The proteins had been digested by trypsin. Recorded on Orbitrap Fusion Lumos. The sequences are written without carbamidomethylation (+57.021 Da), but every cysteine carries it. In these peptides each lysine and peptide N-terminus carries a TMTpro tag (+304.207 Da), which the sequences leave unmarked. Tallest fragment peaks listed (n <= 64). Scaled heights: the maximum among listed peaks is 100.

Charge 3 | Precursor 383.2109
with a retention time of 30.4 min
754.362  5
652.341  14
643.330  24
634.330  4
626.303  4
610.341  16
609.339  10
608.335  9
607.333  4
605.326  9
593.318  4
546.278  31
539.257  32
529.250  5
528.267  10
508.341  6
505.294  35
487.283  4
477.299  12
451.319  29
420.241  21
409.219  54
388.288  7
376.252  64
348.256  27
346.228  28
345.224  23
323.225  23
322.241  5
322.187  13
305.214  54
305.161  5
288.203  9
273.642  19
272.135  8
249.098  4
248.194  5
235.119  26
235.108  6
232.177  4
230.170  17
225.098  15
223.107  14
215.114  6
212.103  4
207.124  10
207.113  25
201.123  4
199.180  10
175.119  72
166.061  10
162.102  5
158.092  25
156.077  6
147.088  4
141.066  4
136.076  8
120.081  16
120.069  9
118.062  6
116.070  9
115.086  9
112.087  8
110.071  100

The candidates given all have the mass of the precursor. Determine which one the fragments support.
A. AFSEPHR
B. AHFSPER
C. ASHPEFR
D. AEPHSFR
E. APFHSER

D. Match counts for b and y ions: 3 for A, 2 for B, 3 for C, 8 for D and 2 for E.

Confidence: 99%
Peak assignments: 110.071 is imm H, 112.087 is imm R-NH3, 120.081 is imm F, 158.092 is y1-NH3, 175.119 is y1, 207.113 is int(SF-CO), 207.124 is int(PH-CO), 215.114 is y5+++, 225.098 is int(HS), 235.108 is int(SF), 235.119 is int(PH), 273.642 is y4++, 305.161 is y2-NH3, 305.214 is cleaved tag, 322.187 is y2, 348.256 is a1, 376.252 is b1, 409.219 is y3, 477.299 is a2, 487.283 is b2-H2O, 505.294 is b2, 528.267 is y4-H2O, 529.250 is y4-NH3, 546.278 is y4, 626.303 is y5-NH3, 643.330 is y5, 754.362 is y6-H2O